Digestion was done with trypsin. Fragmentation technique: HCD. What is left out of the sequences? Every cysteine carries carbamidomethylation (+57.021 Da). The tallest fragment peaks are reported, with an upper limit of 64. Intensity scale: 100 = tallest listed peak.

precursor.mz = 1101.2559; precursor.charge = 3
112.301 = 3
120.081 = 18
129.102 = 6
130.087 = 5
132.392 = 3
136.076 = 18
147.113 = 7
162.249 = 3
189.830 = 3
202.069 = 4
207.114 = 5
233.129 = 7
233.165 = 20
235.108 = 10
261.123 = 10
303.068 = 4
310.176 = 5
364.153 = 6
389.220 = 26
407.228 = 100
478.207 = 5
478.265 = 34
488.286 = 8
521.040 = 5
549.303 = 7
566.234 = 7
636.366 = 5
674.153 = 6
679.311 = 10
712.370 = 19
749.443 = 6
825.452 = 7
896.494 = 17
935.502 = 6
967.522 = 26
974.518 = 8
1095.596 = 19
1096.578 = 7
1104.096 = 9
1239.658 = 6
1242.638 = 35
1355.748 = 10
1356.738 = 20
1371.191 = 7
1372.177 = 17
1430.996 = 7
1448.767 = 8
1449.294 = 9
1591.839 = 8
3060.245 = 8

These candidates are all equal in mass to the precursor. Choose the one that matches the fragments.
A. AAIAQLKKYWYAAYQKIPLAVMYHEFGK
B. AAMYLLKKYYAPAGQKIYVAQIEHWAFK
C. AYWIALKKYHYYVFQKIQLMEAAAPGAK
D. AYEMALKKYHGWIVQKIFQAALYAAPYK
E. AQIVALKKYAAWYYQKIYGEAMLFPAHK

D fits best. Matched b and y ion counts: 1 for A, 1 for B, 2 for C, 18 for D and 1 for E.

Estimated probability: 99%
Fragment matches: 120.081 immonium F; 129.102 y1-H2O; 130.087 y1-NH3; 136.076 immonium Y; 147.113 y1; 207.114 a2; 233.129 int PY-CO; 235.108 b2; 261.123 int PY; 310.176 y2; 364.153 b3; 389.220 y3-H2O; 407.228 y3; 478.265 y4; 549.303 y5; 566.234 b5; 679.311 b6; 712.370 y6; 825.452 y7; 896.494 y8; 935.502 b8; 967.522 y9; 1095.596 y10; 1104.096 b18++; 1239.658 y21-NH3++; 1242.638 y11; 1355.748 y12